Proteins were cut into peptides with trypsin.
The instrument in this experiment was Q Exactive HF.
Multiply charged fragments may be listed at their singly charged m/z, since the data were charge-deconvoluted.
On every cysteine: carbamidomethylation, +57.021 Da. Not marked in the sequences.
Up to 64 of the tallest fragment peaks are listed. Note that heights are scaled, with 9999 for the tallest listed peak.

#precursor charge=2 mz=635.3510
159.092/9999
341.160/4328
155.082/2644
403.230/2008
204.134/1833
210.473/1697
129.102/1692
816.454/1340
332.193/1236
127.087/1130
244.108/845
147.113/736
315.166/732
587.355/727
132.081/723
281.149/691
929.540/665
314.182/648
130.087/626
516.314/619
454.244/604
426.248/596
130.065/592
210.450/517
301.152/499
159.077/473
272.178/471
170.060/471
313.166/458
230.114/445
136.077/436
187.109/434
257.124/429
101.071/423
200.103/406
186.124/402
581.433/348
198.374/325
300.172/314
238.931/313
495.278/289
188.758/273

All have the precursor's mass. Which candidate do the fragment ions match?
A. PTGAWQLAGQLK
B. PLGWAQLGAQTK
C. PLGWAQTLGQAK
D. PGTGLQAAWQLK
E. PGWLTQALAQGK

Answer: E (PGWLTQALAQGK). Matched b and y fragment ions: 2 for A, 3 for B, 5 for C, 2 for D and 11 for E.

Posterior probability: 99%
Explained peaks: y1 = 147.11; y2 = 204.13; y3 = 332.19; y4 = 403.23; y5 = 516.31; y6 = 587.36; y8 = 816.45; y9 = 929.54; b2 = 155.08; b3 = 341.16; b4 = 454.24; y1-H2O = 129.10; y1-NH3 = 130.09; y2-H2O = 186.12; y2-NH3 = 187.11; y3-H2O = 314.18; y3-NH3 = 315.17; a2 = 127.09; a3 = 313.17; a4 = 426.25; int. QA = 200.10; int. TQ = 230.11; int. GW = 244.11; int. AQG = 257.12; int. WL = 300.17; int. TQA = 301.15; Imm-Q = 101.07; Imm-W = 159.09